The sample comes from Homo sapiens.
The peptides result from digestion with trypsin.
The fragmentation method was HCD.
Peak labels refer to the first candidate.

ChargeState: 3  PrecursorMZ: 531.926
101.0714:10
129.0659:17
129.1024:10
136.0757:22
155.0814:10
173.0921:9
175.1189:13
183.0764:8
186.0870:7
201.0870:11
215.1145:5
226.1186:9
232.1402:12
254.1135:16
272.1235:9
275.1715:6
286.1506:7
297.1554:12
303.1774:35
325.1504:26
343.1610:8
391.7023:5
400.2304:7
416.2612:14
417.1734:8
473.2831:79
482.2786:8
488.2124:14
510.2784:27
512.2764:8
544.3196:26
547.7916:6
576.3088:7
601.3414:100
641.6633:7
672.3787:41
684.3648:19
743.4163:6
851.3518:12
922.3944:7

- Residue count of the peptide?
  19 residues in total.

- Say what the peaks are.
  101.0714 int(GA-CO) | 129.0659 int(GA) | 136.0757 imm. Y | 173.0921 a2 | 175.1189 y1 | 183.0764 b2-H2O | 186.0870 int(GGA) | 201.0870 b2 | 215.1145 y2-NH3 | 232.1402 y2 | 254.1135 b3-H2O | 272.1235 b3 | 286.1506 y3-NH3 | 303.1774 y3 | 325.1504 b4-H2O | 343.1610 b4 | 416.2612 y4 | 473.2831 y5 | 488.2124 b5-H2O | 544.3196 y6 | 601.3414 y7 | 672.3787 y8 | 743.4163 y9 | 851.3518 b10 | 922.3944 b11

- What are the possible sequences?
  EAAAYSSGGGAAGAGLAGR
Estimated probability: 0.99

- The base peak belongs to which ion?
  At m/z 601.3414 the ion is y7, which denotes the last 7 residues (GAGLAGR), charge 1+.